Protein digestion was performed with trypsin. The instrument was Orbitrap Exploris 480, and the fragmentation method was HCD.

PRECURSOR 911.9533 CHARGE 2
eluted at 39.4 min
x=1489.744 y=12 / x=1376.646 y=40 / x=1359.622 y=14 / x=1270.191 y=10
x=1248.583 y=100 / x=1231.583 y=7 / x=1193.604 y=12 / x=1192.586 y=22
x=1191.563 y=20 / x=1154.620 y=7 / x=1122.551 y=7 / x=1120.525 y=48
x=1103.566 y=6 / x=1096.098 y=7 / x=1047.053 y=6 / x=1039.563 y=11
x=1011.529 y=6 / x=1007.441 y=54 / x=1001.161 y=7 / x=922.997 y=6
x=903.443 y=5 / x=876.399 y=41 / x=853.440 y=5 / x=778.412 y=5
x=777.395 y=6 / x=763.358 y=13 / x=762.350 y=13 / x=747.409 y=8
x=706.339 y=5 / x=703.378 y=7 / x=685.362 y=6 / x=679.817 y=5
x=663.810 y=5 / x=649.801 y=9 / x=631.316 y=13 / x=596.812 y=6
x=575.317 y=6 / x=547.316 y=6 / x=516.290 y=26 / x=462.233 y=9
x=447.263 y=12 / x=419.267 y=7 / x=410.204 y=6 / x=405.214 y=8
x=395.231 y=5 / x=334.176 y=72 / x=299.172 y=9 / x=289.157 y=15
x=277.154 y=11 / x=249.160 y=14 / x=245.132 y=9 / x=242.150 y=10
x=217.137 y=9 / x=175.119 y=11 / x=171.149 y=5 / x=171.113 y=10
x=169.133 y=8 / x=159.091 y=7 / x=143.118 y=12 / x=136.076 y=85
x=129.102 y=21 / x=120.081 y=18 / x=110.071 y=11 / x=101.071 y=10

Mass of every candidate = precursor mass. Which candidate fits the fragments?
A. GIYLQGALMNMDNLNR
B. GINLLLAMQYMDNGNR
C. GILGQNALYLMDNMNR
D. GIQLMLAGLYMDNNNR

A fits best. Totals of matched b and y ions: 16 for A, 3 for B, 3 for C and 5 for D.

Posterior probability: 99%
Assigned peaks:
* 101.071 = immonium Q
* 136.076 = immonium Y
* 143.118 = a2
* 171.113 = b2
* 175.119 = y1
* 217.137 = internal LM-CO
* 242.150 = internal LQ
* 245.132 = internal LM
* 249.160 = internal IY-CO
* 277.154 = internal IY
* 299.172 = internal LQG
* 334.176 = b3
* 405.214 = internal YLQ
* 419.267 = a4
* 447.263 = b4
* 462.233 = internal YLQG
* 516.290 = y4
* 575.317 = b5
* 631.316 = y5
* 679.817 = y12-H2O++
* 685.362 = b7-H2O
* 703.378 = b7
* 762.350 = y6
* 876.399 = y7
* 903.443 = precursor-NH3++
* 1007.441 = y8
* 1120.525 = y9
* 1191.563 = y10
* 1192.586 = b11
* 1248.583 = y11
* 1359.622 = y12-NH3
* 1376.646 = y12